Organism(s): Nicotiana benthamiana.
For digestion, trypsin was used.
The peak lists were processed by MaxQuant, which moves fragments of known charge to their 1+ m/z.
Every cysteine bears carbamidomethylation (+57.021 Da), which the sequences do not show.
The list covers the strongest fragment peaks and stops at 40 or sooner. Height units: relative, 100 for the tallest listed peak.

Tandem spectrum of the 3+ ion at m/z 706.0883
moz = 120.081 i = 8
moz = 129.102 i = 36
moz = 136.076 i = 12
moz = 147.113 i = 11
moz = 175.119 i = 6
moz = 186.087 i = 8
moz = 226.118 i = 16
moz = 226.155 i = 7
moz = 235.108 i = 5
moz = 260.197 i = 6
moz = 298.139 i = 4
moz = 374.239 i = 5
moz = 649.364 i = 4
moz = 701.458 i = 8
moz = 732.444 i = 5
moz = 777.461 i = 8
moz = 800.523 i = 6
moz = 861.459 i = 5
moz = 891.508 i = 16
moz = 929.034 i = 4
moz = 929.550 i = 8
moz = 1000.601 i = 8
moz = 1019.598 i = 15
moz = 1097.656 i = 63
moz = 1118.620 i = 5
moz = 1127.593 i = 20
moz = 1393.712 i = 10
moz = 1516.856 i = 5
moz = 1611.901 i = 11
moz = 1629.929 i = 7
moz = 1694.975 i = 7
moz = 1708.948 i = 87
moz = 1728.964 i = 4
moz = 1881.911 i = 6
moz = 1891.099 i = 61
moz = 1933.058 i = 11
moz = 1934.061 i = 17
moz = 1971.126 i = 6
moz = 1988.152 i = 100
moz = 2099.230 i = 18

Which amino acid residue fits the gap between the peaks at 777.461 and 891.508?
A gap of 114.047 fits asparagine (N), residue mass 114.043.

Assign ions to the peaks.
147.11 (y1), 260.20 (y2), 374.24 (y3), 701.46 (y6), 800.52 (y7), 1000.60 (y9), 1097.66 (y10), 1694.98 (y16), 1891.10 (y18), 1988.15 (y19), 226.16 (b2), 777.46 (b8), 891.51 (b9), 1019.60 (b10), 1516.86 (b15), 1629.93 (b16), 929.03 (b18 2+), 129.10 (y1-H2O), 1971.13 (y19-NH3), 186.09 (int GQ), 298.14 (int PAE)

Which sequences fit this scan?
{"KPPVGQGLNKPAEVTLLNIK": "99%"}

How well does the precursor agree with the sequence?
Expected m/z 706.0878; deviation +0.7 ppm.

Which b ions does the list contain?
b2, b8, b9, b10, b15, b16 and b18.

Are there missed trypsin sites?
Missed cleavages: none.